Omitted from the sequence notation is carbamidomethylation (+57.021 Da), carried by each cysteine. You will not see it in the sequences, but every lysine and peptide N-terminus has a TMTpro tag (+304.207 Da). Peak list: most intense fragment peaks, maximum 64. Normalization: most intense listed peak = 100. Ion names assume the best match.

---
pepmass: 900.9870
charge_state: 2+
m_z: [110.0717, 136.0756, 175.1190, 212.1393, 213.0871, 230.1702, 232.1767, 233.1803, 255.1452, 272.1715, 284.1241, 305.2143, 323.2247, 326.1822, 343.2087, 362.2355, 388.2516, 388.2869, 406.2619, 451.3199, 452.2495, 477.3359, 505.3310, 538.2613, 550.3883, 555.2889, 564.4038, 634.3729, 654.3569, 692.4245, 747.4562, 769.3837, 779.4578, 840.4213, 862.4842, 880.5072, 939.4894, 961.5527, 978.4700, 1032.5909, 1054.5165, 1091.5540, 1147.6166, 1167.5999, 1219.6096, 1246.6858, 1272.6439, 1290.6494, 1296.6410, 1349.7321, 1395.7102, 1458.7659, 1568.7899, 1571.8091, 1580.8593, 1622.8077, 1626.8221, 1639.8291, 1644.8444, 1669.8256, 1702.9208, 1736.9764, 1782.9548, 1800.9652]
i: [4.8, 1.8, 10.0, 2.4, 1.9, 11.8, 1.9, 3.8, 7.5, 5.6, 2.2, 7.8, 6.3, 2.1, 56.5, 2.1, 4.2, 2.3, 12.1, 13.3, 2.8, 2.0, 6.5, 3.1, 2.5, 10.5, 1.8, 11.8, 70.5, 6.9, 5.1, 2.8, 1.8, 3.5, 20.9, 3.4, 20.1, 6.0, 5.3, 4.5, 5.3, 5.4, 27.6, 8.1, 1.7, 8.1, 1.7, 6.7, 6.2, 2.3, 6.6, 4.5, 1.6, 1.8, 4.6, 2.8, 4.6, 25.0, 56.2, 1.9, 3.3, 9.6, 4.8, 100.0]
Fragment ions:
y(1) 175.1190
y(2) 272.1715
y(3) 343.2087
y(5) 555.2889
y(6) 654.3569
y(7) 769.3837
y(8) 840.4213
y(9) 939.4894
y(10) 1054.5165
y(11) 1167.5999
y(12) 1296.6410
y(13) 1395.7102
b(1) 406.2619
b(2) 505.3310
b(3) 634.3729
b(4) 747.4562
b(5) 862.4842
b(6) 961.5527
b(7) 1032.5909
b(8) 1147.6166
b(9) 1246.6858
b(11) 1458.7659
y(2)-NH3 255.1452
y(3)-NH3 326.1822
y(5)-NH3 538.2613
a(2) 477.3359
prec 1800.9652
int(PD) 213.0871
int(PDA) 284.1241
tag ion 305.2143
Possible identities:
1. TVELDVADVPDAPR	99%
PTMs: only the fixed ones; Precursor mass error: +0.3 ppm; Matched intensity: 67%; Measured neutral mass: 1799.959 Da

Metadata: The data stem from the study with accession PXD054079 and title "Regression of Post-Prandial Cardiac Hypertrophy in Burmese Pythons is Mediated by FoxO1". Taxonomy: Python bivittatus. Experimental condition: material: heart ventricle tissue; mixed: pooled feeding timepoints (TMT multiplex). The digest was prepared with trypsin. Instrument: Q Exactive HF-X. The software merged each recognised isotope cluster into one peak at charge 1.